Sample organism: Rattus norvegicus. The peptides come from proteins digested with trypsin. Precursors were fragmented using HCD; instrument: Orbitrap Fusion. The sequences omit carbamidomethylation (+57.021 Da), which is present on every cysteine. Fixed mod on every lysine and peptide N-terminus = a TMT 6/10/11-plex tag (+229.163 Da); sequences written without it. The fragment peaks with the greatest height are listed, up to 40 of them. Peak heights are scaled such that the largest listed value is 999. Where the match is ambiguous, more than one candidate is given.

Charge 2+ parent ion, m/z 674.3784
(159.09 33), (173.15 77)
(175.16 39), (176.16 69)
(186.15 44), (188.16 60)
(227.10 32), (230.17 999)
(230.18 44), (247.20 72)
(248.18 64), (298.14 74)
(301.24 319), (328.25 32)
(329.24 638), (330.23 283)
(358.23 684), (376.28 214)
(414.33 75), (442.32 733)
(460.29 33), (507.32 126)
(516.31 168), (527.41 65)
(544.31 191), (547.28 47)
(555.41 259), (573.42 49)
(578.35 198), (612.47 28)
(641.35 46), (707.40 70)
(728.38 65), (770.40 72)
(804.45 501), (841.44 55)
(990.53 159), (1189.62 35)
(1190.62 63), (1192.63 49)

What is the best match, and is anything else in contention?
QWPEAMK
Estimated confidence: 0.99

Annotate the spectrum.
imm(W) at 159.09, internal PE at 227.10, intact tag at 230.17, internal PEA at 298.14, a1 at 330.23, b1 at 358.23, y1 at 376.28, y2 at 507.32, a2 at 516.31, b2 at 544.31, y3 at 578.35, y4 at 707.40, b4 at 770.40, y5 at 804.45, b5 at 841.44, y6 at 990.53

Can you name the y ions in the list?
y1, y2, y3, y4, y5 and y6.